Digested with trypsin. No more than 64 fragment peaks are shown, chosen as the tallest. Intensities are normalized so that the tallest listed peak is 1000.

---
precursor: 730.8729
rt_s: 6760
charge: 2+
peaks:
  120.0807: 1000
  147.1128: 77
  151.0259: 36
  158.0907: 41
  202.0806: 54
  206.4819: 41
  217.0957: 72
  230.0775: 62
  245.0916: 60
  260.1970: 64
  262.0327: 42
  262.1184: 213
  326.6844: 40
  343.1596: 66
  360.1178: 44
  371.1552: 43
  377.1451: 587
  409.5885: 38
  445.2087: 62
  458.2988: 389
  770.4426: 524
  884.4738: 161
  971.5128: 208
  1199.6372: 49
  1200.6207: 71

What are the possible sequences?
FNDLSNPTNPTLK
P(correct): 0.99

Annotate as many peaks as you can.
120.0807 [imm F], 377.1451 [b3], 770.4426 [y7], 458.2988 [y4], 262.1184 [b2], 971.5128 [y9], 884.4738 [y8], 147.1128 [y1], 343.1596 [int(NDL)], 260.1970 [y2], 230.0775 [int(ND)], 245.0916 [b2-17], 202.0806 [int(SN)], 1199.6372 [y11], 360.1178 [b3-17]